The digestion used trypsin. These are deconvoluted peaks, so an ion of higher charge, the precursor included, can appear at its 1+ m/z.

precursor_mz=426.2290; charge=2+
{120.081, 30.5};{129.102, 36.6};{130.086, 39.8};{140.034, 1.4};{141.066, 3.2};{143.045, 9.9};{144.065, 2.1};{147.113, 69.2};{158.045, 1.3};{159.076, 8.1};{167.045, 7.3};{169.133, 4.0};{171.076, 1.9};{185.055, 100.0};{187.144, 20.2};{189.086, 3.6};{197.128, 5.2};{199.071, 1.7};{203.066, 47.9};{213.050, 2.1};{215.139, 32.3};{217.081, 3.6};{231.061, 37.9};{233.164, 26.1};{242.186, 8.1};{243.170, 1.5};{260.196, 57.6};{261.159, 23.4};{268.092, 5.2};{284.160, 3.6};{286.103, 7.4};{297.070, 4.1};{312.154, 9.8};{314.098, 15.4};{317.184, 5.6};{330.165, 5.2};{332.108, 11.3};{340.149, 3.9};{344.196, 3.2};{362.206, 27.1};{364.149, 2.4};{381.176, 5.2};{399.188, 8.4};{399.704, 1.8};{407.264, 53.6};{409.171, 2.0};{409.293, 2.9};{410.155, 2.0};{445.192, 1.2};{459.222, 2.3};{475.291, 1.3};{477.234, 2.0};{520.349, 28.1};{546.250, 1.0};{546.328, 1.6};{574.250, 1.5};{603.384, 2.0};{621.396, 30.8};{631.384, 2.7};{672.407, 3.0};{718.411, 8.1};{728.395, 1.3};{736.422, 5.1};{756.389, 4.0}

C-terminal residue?
Lysine, i.e. K.

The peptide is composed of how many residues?
It contains 7 residues.

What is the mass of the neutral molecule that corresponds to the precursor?
850.443 Da = 2 × (m/z − 1.00728).

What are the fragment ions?
y1+ at 147.113, y2+ at 260.196, y3+ at 407.264, y4+ at 520.349, y5+ at 621.396, y6+ at 736.422, b2+ at 231.061, b3+ at 332.108, b4+ at 445.192, y1-H2O+ at 129.102, y1-NH3+ at 130.086, y2-H2O+ at 242.186, y2-NH3+ at 243.170, y5-H2O+ at 603.384, y6-H2O+ at 718.411, b2-H2O+ at 213.050, b3-H2O+ at 314.098, b5-H2O+ at 574.250, a2+ at 203.066, int. TL-CO at 187.144, int. DT-CO at 189.086, int. TL-H2O at 197.128, int. DT-H2O at 199.071, int. TL at 215.139, int. DT at 217.081, int. LF-CO at 233.164, int. LF at 261.159, int. DTL-H2O at 312.154, int. DTL at 330.165, int. TLF-H2O at 344.196, int. TLF at 362.206, int. TLFL at 475.291, int. DTLF at 477.234, imm. F at 120.081

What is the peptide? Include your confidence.
DDTLFLK
Confidence in the match: almost certain, 99%
Other contenders: none

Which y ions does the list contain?
y1, y2, y3, y4, y5 and y6.